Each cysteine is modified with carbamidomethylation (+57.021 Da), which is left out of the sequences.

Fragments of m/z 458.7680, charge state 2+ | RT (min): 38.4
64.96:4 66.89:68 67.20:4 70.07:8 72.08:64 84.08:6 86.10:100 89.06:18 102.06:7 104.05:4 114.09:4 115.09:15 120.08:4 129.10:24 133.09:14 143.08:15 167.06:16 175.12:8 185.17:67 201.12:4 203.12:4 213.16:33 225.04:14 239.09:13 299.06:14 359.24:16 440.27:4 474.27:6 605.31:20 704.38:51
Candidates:
- VIVMDLAR [0.99]
PTMs: none; Elemental formula: C40H73N11O11S; Precursor error: +0.3 ppm; From protein: Peptide deformylase (def, B8GYE3); Protein positions: 62-69; Taxon: Caulobacter vibrioides; Observed mass: 915.521 Da; Residues the ladder does not order: V1-I2, L6-A7
Ion assignments: 86.10 (immonium L/I); 185.17 (a2); 72.08 (immonium V); 704.38 (y6); 213.16 (b2); 605.31 (y5); 359.24 (y3); 175.12 (y1); 474.27 (y4); 104.05 (immonium M)

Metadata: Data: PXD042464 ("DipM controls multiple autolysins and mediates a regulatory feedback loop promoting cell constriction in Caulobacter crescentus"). The biological source of the sample is Caulobacter vibrioides. Sample conditions: strain: NA1000 derivative; material: cells; extract: anti-FLAG co-immunoprecipitation after formaldehyde crosslinking. The digesting enzyme was trypsin. MS instrument: Q Exactive Plus | fragmentation: HCD.